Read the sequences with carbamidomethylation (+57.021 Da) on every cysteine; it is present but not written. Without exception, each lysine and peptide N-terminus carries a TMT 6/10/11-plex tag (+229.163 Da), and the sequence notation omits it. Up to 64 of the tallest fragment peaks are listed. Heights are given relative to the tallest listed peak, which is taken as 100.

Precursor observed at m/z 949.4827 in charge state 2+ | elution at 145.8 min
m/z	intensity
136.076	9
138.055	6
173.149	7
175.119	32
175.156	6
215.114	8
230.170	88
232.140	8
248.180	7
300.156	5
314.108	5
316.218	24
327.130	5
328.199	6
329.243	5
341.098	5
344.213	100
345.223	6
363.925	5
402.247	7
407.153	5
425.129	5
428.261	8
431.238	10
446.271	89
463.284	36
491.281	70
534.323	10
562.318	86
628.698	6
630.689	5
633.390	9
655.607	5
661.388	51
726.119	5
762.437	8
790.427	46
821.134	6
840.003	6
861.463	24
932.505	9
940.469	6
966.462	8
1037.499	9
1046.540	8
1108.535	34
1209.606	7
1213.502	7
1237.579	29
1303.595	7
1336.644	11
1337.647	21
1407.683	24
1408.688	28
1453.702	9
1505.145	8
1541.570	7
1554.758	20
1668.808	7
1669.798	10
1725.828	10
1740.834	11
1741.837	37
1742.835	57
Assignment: NFAVEAANYQDTIGR [high]
Theoretical neutral mass: 1896.9533 Da
Precursor error: -1.3 ppm
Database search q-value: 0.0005
Taxon: Homo sapiens
Measured neutral mass: 1896.951 Da
Fragment annotation: 175.12: y1 | 232.14: y2 | 345.22: y3 | 446.27: y4 | 966.46: y8 | 1037.50: y9 | 1108.54: y10 | 1237.58: y11 | 1336.64: y12 | 1407.68: y13 | 1554.76: y14 | 344.21: b1 | 491.28: b2 | 562.32: b3 | 661.39: b4 | 790.43: b5 | 861.46: b6 | 932.51: b7 | 1046.54: b8 | 1209.61: b9 | 215.11: y2-NH3 | 328.20: y3-NH3 | 428.26: y4-H2O | 316.22: a1 | 463.28: a2 | 534.32: a3 | 633.39: a4 | 762.44: a5 | 940.47: p-H2O^2+ | 300.16: int(AVE) | 407.15: int(YQD) | 136.08: Imm-Y | 230.17: intact tag | 1408.69: y13 isotope

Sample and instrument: Taxon: Homo sapiens. Sample conditions: material: lung tissue; clinical group: never-smoker lung adenocarcinoma without EGFR or ALK alteration; extract: tryptic peptides, high-pH reversed-phase fraction, global proteome; fraction: 11. Proteins were proteolysed with trypsin. Run on Q Exactive, fragmented with HCD.